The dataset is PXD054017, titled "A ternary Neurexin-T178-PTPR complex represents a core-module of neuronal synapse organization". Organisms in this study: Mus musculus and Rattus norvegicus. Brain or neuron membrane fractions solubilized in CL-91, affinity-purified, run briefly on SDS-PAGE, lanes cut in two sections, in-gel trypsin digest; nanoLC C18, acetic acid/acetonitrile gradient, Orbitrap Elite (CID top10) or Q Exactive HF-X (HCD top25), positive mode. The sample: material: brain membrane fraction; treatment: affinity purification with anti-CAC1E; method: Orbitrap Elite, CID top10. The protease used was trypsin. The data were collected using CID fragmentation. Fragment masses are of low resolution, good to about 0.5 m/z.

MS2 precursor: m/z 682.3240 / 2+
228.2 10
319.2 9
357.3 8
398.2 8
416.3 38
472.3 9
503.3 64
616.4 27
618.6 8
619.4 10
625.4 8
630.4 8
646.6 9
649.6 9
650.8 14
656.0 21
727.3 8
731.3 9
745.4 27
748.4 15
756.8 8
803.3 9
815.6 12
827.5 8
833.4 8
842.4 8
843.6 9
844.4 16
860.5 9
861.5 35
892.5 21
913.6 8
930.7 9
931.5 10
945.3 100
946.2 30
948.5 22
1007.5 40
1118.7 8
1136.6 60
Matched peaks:
y3 +N(deam)GK	319.2
y4 +P	416.3
y5 +S	503.3
y6 +I	616.4
y7 +E	745.4
y8 +F	892.5
y9 +D	1007.5
y10 +E	1136.6
y11²⁺ +L	625.4
b2 +NL	228.2
b3 +E	357.3
b4 +D	472.3
b5 +F	619.4
b6 +E	748.4
b7 +I	861.5
b8 +S	948.5
y4-H2O	398.2
y7-H2O	727.3
y10-H2O	1118.7
b6-NH3	731.3
b7-NH3	844.4
b8-NH3	931.5
a7	833.4
Candidates, best first:
* NLEDFEISPN(deam)GK, 95%
Precursor mass error: +2.3 ppm
Intensity explained: 63%